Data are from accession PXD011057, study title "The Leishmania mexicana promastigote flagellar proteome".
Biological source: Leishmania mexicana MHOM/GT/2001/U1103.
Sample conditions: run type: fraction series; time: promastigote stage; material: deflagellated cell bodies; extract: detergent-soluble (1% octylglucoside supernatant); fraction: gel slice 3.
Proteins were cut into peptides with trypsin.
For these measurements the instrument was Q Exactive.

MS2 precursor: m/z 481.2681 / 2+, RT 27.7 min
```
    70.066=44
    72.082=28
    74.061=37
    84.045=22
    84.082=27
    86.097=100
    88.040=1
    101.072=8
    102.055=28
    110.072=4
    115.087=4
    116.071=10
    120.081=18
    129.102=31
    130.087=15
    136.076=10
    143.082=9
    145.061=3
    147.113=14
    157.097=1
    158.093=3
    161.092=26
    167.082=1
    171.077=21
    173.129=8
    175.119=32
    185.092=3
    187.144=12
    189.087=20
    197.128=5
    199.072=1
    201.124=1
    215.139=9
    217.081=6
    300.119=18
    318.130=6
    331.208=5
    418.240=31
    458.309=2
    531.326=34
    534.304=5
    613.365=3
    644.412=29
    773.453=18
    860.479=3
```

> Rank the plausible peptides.
TSELLSGVR - high, 99%

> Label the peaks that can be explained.
86.097  imm L/I
74.061  a1
531.326  y5
175.119  y1
418.240  y4
129.102  internal-GV-CO
644.412  y6
102.055  imm E
72.082  imm V
161.092  a2
84.045  imm E-H2O
171.077  b2-H2O
189.087  b2
300.119  b3-H2O
773.453  y7
173.129  internal-LS-CO
217.081  internal-SE
318.130  b3
331.208  y3
860.479  y8
158.093  y1-NH3
145.061  internal-SG
199.072  internal-SE-H2O
201.124  internal-LS
157.097  internal-GV